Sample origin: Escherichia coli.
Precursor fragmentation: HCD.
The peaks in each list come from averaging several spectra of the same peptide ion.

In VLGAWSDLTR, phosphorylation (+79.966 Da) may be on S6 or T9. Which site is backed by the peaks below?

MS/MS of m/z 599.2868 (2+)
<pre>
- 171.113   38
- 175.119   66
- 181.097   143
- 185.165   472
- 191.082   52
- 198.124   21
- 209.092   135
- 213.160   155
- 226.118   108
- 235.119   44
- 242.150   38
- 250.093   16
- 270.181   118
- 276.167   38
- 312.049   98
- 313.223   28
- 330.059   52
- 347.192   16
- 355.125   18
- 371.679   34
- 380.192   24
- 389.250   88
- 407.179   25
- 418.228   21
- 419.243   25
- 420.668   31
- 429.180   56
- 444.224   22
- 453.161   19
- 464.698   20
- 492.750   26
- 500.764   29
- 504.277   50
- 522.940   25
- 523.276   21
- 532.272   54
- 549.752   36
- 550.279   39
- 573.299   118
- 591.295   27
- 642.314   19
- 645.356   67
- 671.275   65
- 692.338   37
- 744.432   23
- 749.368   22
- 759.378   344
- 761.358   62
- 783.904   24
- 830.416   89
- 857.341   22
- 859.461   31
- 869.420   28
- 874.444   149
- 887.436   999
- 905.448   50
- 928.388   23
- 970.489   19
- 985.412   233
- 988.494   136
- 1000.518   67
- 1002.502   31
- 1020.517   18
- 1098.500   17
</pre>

For y(2) at 276.167, y(3) at 389.250 and y(4) at 504.277, S6 gives a match and placement on T9 gives none. With the modification at S6, the peptide reads VLGAWS[Phospho]DLTR.

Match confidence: 99%
Interpreted peaks: 887.436 y(8)-98 | 185.165 a(2) | 759.378 y(6)-98 | 985.412 y(8) | 213.160 b(2) | 573.299 y(5)-98 | 270.181 b(3) | 830.416 y(7)-98 | 389.250 y(3) | 1000.518 y(9)-98 | 175.119 y(1) | 671.275 y(5) | 429.180 y(6)^2 | 504.277 y(4) | 242.150 internal LGA | 276.167 y(2) | 171.113 internal LG | 549.752 y(9)^2 | 420.668 y(6)-17^2 | 500.764 y(9)-98^2 | 380.192 y(6)-98^2 | 928.388 y(7) | 444.224 y(8)-98^2 | 464.698 y(7)^2 | 1098.500 y(9)